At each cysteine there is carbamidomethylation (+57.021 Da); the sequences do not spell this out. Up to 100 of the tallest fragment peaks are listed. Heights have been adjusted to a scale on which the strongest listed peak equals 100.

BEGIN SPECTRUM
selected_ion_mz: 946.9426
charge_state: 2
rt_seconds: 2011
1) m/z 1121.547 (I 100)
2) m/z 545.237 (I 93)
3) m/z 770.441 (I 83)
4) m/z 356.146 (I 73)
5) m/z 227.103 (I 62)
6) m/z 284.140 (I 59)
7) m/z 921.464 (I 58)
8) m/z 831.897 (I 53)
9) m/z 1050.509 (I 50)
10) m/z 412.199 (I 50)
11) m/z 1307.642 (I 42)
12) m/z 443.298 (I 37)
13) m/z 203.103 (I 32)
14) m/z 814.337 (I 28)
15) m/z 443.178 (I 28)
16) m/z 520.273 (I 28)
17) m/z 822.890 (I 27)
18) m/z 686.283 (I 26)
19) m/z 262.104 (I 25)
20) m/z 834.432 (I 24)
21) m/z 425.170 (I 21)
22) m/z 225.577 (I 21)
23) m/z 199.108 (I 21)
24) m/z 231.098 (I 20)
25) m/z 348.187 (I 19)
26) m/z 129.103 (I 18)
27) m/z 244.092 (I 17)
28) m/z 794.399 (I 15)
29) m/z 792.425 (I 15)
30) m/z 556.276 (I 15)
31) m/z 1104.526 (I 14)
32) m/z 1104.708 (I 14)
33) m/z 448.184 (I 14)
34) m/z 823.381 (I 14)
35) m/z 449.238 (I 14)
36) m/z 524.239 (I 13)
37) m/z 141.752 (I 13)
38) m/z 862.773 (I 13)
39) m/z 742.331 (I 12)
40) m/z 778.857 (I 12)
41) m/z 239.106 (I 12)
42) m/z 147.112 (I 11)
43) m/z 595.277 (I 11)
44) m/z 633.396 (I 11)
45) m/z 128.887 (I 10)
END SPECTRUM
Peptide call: TEPEESVAESSQVATSNK
Assignment confidence: 99%
PTMs: none
Theoretical neutral mass: 1891.8647 Da
Matched intensity: 46%
Identified fragments:
147.11,y1
348.19,y3
449.24,y4
520.27,y5
834.43,y8
921.46,y9
1050.51,y10
1121.55,y11
1307.64,y13
831.90,y16²⁺
231.10,b2
129.10,y1-H2O
1104.53,y11-NH3
822.89,y16-H2O²⁺
823.38,y16-NH3²⁺
203.10,a2
356.15,int EPE
443.18,int PEES

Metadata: Recorded for this sample: organism: Arabidopsis thaliana; strain: Col-0; material: purified chloroplasts from rosette leaves; time: about 9 weeks after sowing; medium: potting mix, short day (10 h light); extract: PreOmics iST lysis, S-trap tryptic digest. The proteins were cleaved with trypsin. Fragmentation: HCD; instrument: Q Exactive HF.